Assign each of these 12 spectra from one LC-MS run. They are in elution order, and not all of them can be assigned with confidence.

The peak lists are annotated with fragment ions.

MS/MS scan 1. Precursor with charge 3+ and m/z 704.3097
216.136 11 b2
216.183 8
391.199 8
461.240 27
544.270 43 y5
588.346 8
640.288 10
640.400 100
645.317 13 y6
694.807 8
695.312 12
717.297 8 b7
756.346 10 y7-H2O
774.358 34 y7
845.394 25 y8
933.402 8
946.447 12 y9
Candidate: SKEGDEASEETTAETPDANK via the M+2 peak 0.90
Bond coverage: 7 of 19
Precursor neutral mass: 2109.907 Da (M+2 peak)

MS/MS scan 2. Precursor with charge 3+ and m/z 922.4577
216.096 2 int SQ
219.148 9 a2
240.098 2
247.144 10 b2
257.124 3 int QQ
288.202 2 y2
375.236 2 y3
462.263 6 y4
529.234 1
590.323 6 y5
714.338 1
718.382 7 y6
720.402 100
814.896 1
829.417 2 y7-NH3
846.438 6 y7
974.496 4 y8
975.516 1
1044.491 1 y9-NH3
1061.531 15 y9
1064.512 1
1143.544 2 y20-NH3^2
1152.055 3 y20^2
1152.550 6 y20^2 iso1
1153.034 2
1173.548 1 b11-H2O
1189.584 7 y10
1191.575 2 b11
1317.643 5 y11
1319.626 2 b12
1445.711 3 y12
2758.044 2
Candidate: FVSQPSSTTQQQQQQSQQQQSSIR via the M+1 peak 0.90
Bond coverage: 14 of 23
Precursor neutral mass: 2764.351 Da (M+1 peak)

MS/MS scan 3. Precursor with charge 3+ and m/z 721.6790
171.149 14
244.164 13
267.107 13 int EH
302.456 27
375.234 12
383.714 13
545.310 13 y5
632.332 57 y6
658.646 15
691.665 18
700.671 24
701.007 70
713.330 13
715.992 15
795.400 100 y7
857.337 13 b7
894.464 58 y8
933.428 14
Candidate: LTEHNDM[+15.9949]PADKVYSGEIAR via the M+1 peak 0.90
Bond coverage: 5 of 18
Precursor neutral mass: 2162.015 Da (M+1 peak)

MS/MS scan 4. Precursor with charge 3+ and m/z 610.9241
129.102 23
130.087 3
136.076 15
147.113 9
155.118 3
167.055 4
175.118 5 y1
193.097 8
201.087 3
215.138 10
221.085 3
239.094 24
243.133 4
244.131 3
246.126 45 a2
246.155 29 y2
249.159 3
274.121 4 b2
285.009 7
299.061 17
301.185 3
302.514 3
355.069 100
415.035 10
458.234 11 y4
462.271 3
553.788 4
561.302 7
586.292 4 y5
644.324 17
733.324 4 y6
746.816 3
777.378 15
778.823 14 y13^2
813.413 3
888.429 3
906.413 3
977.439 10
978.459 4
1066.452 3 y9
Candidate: C[+57.0215]ISC[+57.0215]DKDAFM[+15.9949]QPDAR via the M+1 peak 0.99
Bond coverage: 7 of 14
Precursor neutral mass: 1829.750 Da (M+1 peak)

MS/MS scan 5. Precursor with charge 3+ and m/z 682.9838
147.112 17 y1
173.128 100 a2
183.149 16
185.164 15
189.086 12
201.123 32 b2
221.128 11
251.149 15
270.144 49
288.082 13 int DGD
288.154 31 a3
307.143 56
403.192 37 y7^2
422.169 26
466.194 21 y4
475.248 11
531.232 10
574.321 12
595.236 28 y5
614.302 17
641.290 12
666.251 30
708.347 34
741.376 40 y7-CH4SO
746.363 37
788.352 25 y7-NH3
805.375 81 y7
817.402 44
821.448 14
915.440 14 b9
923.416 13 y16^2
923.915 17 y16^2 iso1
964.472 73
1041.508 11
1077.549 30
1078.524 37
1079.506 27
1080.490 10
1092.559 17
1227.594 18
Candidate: SLDGDLKGEYYPLEGM[+15.9949]DK via the M+1 peak 0.90
Bond coverage: 6 of 17
Precursor neutral mass: 2045.930 Da (M+1 peak)

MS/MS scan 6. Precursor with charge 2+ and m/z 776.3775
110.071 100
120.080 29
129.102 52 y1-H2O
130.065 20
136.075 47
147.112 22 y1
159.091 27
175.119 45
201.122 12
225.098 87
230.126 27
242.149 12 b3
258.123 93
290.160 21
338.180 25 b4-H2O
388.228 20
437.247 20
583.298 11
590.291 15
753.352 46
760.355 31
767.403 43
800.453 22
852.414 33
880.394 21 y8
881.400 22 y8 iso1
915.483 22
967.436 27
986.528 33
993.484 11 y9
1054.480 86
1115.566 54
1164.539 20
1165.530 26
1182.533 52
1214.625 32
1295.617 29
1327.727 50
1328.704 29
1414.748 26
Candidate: LGANAMLGVSVAC[+57.0215]C[+57.0215]K via the M+1 peak 0.60
Precursor neutral mass: 1550.740 Da (M+1 peak)

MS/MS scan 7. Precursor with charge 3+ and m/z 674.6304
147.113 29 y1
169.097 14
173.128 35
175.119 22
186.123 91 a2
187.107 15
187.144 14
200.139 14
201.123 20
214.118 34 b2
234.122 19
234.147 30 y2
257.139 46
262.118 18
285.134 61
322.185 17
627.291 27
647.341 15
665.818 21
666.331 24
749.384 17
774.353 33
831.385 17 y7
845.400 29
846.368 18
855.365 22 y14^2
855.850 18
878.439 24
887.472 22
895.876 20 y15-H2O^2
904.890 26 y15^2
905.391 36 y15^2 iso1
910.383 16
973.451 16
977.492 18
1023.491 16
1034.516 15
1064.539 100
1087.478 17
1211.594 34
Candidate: NVVGYDKDYVYTFADSK, carrying a calcium ion in place of two protons (+37.947 Da) at an undetermined site 0.40
Precursor neutral mass: 2020.869 Da

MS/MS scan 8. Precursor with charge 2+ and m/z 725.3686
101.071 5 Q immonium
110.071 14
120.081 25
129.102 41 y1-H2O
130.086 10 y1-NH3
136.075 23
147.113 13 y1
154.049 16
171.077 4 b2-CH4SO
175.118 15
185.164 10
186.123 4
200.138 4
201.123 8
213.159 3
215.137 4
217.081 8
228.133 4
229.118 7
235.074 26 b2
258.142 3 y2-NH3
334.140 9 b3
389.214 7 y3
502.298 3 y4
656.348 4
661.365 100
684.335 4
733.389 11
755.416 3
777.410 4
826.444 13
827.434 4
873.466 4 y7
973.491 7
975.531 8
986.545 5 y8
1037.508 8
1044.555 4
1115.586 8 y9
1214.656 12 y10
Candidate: SM[+15.9949]VELELELNQK via the M+1 peak 0.99
Bond coverage: 7 of 11
Precursor neutral mass: 1448.723 Da (M+1 peak)

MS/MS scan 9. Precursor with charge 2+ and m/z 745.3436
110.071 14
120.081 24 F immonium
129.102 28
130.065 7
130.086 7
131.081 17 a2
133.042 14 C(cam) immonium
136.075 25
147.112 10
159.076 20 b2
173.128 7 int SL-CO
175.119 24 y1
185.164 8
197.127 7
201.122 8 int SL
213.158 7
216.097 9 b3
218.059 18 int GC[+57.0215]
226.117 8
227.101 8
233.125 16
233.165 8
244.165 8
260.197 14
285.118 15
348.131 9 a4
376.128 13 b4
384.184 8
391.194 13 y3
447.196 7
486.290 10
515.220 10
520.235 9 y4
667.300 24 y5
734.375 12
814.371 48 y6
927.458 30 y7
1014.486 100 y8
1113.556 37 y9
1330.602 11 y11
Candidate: SAGC[+57.0215]VSLFFESER via the M+1 peak 0.99
Bond coverage: 10 of 12
Precursor neutral mass: 1488.673 Da (M+1 peak)

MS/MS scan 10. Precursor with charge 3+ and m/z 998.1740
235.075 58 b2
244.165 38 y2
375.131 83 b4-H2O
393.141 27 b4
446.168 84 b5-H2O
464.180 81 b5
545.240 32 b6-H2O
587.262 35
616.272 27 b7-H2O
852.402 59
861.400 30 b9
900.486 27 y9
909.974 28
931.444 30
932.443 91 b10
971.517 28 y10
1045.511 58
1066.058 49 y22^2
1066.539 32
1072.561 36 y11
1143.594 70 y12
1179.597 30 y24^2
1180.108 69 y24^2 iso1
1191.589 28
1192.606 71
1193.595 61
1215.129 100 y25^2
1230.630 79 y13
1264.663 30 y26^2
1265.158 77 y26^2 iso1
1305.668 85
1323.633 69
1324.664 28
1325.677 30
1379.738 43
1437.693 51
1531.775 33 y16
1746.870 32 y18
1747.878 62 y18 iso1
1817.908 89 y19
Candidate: SM[+15.9949]SAAVAQVAEIATNSTLSATANATANGKPK via the M+1 peak 0.98
Bond coverage: 16 of 30
Precursor neutral mass: 2991.500 Da (M+1 peak)

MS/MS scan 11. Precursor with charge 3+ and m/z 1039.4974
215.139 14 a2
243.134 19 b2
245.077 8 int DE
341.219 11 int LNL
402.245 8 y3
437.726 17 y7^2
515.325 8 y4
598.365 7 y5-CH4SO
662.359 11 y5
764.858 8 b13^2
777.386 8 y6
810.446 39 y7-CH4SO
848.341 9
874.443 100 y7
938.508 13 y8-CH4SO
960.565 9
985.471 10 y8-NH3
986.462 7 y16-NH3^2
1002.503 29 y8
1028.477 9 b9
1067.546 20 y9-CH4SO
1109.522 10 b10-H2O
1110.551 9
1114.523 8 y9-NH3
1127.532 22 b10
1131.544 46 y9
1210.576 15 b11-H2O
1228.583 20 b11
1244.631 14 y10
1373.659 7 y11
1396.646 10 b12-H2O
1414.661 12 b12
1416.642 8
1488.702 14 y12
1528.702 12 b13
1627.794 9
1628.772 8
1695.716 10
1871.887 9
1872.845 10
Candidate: ELVDGVYHDVTWNVDEIEQPDM[+15.9949]LNLR via the M+1 peak 0.99
Bond coverage: 16 of 25
Precursor neutral mass: 3115.470 Da (M+1 peak)

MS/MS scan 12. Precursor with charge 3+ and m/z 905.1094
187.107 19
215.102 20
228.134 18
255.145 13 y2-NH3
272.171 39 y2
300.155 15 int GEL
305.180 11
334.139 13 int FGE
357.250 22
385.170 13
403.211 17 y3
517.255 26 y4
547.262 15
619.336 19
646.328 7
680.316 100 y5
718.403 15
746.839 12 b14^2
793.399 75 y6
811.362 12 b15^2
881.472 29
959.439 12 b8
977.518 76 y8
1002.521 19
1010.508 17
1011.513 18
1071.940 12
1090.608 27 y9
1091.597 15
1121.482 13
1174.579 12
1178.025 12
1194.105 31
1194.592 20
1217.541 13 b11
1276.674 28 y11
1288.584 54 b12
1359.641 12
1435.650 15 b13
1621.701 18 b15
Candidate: DTLIHTYDNSGAFGELALLYNMPR via the M+2 peak 0.99
Bond coverage: 12 of 23
Precursor neutral mass: 2712.306 Da (M+2 peak)

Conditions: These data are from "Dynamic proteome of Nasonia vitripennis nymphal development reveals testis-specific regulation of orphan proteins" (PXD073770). Origin (species): Nasonia vitripennis. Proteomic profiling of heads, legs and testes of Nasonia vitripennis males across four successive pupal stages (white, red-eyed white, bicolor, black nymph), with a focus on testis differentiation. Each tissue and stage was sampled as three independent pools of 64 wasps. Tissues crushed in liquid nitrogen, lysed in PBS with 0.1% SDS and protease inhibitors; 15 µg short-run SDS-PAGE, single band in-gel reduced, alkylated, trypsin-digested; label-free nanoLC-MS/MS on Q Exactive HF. Proteolytic enzyme: trypsin. Source instrument: Q Exactive HF.